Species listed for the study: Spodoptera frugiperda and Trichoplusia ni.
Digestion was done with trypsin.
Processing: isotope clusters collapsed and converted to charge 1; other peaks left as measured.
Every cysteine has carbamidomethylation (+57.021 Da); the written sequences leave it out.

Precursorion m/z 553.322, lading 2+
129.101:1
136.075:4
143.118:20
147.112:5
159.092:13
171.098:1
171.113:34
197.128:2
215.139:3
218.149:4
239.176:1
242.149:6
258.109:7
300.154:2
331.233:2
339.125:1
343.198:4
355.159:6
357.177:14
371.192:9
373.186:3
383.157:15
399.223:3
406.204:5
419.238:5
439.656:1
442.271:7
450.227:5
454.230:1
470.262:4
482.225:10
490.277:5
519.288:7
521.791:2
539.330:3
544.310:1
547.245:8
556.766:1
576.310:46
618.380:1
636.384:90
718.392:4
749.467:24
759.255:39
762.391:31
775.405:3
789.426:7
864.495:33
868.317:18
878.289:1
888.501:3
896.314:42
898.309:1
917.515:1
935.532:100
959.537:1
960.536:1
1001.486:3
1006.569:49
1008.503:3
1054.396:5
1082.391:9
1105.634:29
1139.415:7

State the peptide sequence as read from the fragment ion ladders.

Precursor at m/z 553.322 and 2+, hence neutral mass 1104.629 Da.

y series | from C-terminus | start H2O + H+ (19.018):
y1 147.112: +128.094 = K
y2 218.149: +71.037 = A
y3 331.233: +113.084 = L/I
y5 539.330: +208.097 = perhaps A + H (order unknown)
y6 636.384: +97.054 = P
y7 749.467: +113.083 = L/I
y8 864.495: +115.028 = D
y9 935.532: +71.037 = A
y10 1006.569: +71.037 = A
MH+ exceeds the last y ion by 99.07, corresponding to V

b ladder from the N-terminus, baseline proton = 1.007:
b2 171.113: +170.106 = perhaps A + V, or G + L/I (order unknown)
b3 242.149: +71.036 = A
b4 357.177: +115.028 = D
b5 470.262: +113.085 = L/I
b 775.405: +305.143 = a gap that this step does not resolve
b 888.501: +113.096 = L/I
b 959.537: +71.036 = A
(MH+ - H2O) less the final b ion: 128.09 = K

Result: VAADLP{208.097}LAK, incomplete where a mass is shown. I and L are not distinguished.

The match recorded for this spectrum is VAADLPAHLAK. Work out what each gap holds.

- AH: calculated 208.096, observed 208.097
Whole peptide: calculated 1104.629 Da, measured 1104.629.

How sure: 99%
Explained peaks: 147.112 y1, 218.149 y2, 331.233 y3, 539.330 y5, 636.384 y6, 749.467 y7, 864.495 y8, 935.532 y9, 1006.569 y10, 171.113 b2, 242.149 b3, 357.177 b4, 470.262 b5, 775.405 b8, 888.501 b9, 959.537 b10, 129.101 y1-H2O, 917.515 y9-H2O, 143.118 a2, 1105.634 precursor, 258.109 int. AAD, 300.154 int. ADL, 371.192 int. AADL, 419.238 int. LPAH, 490.277 int. PAHLA, 960.536 b10 isotope